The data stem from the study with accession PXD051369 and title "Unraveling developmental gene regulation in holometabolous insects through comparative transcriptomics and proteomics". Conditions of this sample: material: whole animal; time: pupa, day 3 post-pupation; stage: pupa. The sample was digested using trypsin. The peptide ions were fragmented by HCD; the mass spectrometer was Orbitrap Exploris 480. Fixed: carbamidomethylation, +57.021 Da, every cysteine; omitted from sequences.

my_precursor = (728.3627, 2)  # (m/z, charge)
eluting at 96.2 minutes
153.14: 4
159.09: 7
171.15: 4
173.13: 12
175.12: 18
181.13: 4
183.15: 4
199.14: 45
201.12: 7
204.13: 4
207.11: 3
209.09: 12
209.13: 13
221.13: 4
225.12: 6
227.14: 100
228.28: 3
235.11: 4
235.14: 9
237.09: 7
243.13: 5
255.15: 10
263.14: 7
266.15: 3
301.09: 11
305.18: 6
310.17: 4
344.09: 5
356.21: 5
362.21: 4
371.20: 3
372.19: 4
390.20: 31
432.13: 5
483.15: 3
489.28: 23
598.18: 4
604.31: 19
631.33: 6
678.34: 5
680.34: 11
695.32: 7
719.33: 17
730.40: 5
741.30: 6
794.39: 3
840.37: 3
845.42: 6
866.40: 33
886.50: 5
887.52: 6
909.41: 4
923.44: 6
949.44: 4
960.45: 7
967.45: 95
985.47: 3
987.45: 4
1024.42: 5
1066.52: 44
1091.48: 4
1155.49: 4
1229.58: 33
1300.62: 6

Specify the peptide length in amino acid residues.
It contains 12 residues.

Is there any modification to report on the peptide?
The answer is yes: acetylation on the N-terminus.

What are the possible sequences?
[+42.0106]-LAYVTFDDTNVR
ID confidence: 0.85

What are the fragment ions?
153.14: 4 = unassigned
159.09: 7 = unassigned
171.15: 4 = unassigned
173.13: 12 = int VT-CO
175.12: 18 = y1+
181.13: 4 = unassigned
183.15: 4 = unassigned
199.14: 45 = a2+
201.12: 7 = int VT
204.13: 4 = unassigned
207.11: 3 = int AY-CO
209.09: 12 = unassigned
209.13: 13 = b2-H2O+
221.13: 4 = unassigned
225.12: 6 = unassigned
227.14: 100 = b2+
228.28: 3 = unassigned
235.11: 4 = int AY
235.14: 9 = int YV-CO
237.09: 7 = unassigned
243.13: 5 = unassigned
255.15: 10 = unassigned
263.14: 7 = int YV
266.15: 3 = unassigned
301.09: 11 = unassigned
305.18: 6 = unassigned
310.17: 4 = unassigned
344.09: 5 = unassigned
356.21: 5 = unassigned
362.21: 4 = a3+
371.20: 3 = unassigned
372.19: 4 = b3-H2O+
390.20: 31 = b3+
432.13: 5 = unassigned
483.15: 3 = unassigned
489.28: 23 = unassigned
598.18: 4 = unassigned
604.31: 19 = y5+
631.33: 6 = unassigned
678.34: 5 = unassigned
680.34: 11 = unassigned
695.32: 7 = unassigned
719.33: 17 = y6+
730.40: 5 = unassigned
741.30: 6 = unassigned
794.39: 3 = unassigned
840.37: 3 = unassigned
845.42: 6 = unassigned
866.40: 33 = y7+
886.50: 5 = unassigned
887.52: 6 = unassigned
909.41: 4 = unassigned
923.44: 6 = unassigned
949.44: 4 = unassigned
960.45: 7 = unassigned
967.45: 95 = b8+
985.47: 3 = unassigned
987.45: 4 = unassigned
1024.42: 5 = unassigned
1066.52: 44 = y9+
1091.48: 4 = unassigned
1155.49: 4 = unassigned
1229.58: 33 = y10+
1300.62: 6 = y11+

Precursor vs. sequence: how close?
The calculated m/z comes out at 728.3594, for an error of +4.6 ppm.

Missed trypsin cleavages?
There are none.

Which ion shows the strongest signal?
What appears at m/z 227.14 is b2+, namely the first 2 residues (LA), charge 1+.

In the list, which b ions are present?
b2, b3 and b8.